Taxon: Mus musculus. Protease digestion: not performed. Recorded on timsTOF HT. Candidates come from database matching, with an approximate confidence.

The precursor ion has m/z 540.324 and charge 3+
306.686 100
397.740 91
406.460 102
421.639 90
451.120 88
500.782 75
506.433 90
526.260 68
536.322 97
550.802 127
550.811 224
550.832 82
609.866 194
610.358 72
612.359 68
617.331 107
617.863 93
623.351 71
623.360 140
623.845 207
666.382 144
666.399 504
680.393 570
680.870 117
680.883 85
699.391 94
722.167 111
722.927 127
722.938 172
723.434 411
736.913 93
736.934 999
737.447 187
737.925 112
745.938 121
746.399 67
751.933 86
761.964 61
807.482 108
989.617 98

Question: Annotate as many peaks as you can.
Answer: b12^2+ at 736.934 | b11^2+ at 680.393 | b10^2+ at 623.845 | y6 at 807.482 | b5^2+ at 306.686 | b6 at 699.391 | b7-18^2+ at 397.740 | y12-17^2+ at 751.933 | b5 at 612.359

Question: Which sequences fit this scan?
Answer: VARVWSLMRFLIK (0.99)

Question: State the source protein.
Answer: MICOS complex subunit MIC13 (Micos13, Q8R404), residues 2 to 14.

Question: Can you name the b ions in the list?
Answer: b5, b6, b10, b11 and b12.